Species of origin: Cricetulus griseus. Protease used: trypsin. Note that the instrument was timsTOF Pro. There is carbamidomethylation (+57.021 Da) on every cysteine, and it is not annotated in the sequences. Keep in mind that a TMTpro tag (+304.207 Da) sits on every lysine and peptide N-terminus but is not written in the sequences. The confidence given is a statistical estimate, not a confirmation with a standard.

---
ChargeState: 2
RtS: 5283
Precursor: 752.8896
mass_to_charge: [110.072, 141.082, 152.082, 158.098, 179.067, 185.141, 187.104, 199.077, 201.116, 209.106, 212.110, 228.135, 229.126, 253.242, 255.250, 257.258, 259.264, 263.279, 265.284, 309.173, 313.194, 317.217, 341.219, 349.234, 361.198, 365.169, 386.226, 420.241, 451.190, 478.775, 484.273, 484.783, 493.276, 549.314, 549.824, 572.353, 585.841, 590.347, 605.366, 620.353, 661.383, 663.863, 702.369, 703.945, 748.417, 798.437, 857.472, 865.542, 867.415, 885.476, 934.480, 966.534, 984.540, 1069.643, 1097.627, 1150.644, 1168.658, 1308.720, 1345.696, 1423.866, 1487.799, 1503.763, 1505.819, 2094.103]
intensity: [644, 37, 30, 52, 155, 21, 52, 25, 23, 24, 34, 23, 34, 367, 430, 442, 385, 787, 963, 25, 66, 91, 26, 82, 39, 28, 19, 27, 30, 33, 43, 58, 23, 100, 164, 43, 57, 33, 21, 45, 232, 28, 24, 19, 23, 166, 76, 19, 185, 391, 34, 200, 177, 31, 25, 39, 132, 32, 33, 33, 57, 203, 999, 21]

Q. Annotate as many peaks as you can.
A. 420.241 [b1 +D]; 590.347 [b3 +LG]; 661.383 [b4 +A]; 798.437 [b5 +H]; 885.476 [b6 +S]; 984.540 [b7 +V]; 1097.627 [b8 +L]; 549.314 [b8++]; 1168.658 [b9 +A]; 620.353 [b10++ +A]; 663.863 [b11++ +S]; 966.534 [b7-H2O]; 1150.644 [b9-H2O]; 1308.720 [b11-H2O]; 857.472 [a6]; 110.072 [H immonium]

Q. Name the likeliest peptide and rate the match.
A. DLGAHSVLAASC (secure)

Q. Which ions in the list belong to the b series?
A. b1, b3, b4, b5, b6, b7, b8, b9, b10 and b11.